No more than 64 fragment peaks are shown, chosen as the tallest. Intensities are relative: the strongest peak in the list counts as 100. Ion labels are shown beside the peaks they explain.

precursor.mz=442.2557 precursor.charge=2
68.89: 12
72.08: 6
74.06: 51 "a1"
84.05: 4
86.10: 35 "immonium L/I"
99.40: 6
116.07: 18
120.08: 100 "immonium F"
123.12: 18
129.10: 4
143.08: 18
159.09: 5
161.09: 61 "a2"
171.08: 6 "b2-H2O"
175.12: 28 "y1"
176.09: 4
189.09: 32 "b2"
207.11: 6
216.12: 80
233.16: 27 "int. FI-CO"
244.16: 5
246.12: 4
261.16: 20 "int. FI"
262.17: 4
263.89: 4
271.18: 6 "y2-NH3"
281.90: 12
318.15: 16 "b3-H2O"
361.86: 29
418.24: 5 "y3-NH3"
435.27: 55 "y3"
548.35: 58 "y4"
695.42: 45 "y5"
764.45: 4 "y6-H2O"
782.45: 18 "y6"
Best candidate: TSFIFLR
Probability correct: 0.99
Also possible: none found
Modified residues: none | Molecular formula: C43H66N10O10 | Calculated mass: 882.4963 Da | Bonds covered: 5 of 6 | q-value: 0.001 | Observed mass: 882.497 Da

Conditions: Species of origin: Xenopus laevis. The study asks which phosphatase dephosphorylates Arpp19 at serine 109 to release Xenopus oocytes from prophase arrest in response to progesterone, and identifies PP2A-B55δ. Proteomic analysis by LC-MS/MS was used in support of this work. Enzyme: trypsin. Instrument of acquisition: Q Exactive Plus.